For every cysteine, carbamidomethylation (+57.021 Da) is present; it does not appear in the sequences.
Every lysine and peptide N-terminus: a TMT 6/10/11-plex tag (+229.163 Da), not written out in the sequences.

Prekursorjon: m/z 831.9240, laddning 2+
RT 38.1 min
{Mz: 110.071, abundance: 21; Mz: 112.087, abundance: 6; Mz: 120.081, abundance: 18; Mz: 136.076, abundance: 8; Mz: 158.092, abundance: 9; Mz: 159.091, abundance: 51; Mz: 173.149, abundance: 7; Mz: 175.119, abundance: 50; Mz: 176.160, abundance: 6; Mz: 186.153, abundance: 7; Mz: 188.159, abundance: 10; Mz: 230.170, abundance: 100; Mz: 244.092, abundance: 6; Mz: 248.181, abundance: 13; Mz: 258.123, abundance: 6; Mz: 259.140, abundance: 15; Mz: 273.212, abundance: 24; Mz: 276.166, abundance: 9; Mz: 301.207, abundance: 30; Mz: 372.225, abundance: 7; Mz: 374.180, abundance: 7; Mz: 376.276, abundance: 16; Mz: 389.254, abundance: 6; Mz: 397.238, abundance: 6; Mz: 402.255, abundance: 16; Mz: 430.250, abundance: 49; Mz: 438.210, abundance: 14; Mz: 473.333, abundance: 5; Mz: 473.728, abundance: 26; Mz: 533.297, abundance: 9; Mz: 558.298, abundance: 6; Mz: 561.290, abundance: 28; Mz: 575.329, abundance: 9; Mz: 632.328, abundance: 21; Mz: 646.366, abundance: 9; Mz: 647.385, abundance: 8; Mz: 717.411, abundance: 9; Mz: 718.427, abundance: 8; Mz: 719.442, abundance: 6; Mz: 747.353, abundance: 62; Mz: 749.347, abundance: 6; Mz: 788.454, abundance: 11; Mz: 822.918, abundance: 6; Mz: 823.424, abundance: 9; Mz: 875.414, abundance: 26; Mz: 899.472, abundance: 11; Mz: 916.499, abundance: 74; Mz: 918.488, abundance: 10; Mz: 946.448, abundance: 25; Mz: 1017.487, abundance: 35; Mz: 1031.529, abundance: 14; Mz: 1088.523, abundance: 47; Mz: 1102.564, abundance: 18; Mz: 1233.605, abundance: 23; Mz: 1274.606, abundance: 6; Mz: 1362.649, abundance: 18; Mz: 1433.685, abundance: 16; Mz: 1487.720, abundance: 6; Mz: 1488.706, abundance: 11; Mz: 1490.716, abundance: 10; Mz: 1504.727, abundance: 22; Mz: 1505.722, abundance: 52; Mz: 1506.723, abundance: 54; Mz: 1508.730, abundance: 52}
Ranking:
1. AEMADQAAAWLTR: 0.99
Modified residues: only the fixed ones
Molecular formula: C69[13C]4H116N19[15N]O22S
Calculated monoisotopic mass: 1661.8398 Da
Precursor mass error: -3.8 ppm
Intensity explained: 66%
Backbone bonds with an ion: 12 of 12
Order not shown by the fragments: none
Fragment ions:
112.087	immonium R-NH3
158.092	y1-NH3
159.091	immonium W
175.119	y1
230.170	cleaved tag
244.092	int DQ
258.123	int AW
259.140	y2-NH3
273.212	a1
276.166	y2
301.207	b1
372.225	y3-NH3
389.254	y3
402.255	a2
430.250	b2
533.297	a3
558.298	y4-NH3
561.290	b3
575.329	y4
632.328	b4
646.366	y5
717.411	y6
747.353	b5
822.918	precursor-H2O++
823.424	precursor-H2O++ isotope
875.414	b6
899.472	y8-NH3
916.499	y8
946.448	b7
1017.487	b8
1031.529	y9
1088.523	b9
1102.564	y10
1233.605	y11
1274.606	b10
1362.649	y12

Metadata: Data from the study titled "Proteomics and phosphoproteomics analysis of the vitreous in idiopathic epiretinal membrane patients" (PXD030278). The sample was sourced from Homo sapiens. The study characterizes the vitreous proteome and phosphoproteome of patients with idiopathic epiretinal membrane, compared with patients with idiopathic macular hole as controls, to find fibrosis-related biomarkers and therapeutic targets. Samples were TMT-labelled and pooled, with parallel reaction monitoring used for verification. Conditions of this sample: material: vitreous humor. For digestion, trypsin was used. Note that the data were acquired on Orbitrap Exploris 480 with HCD fragmentation.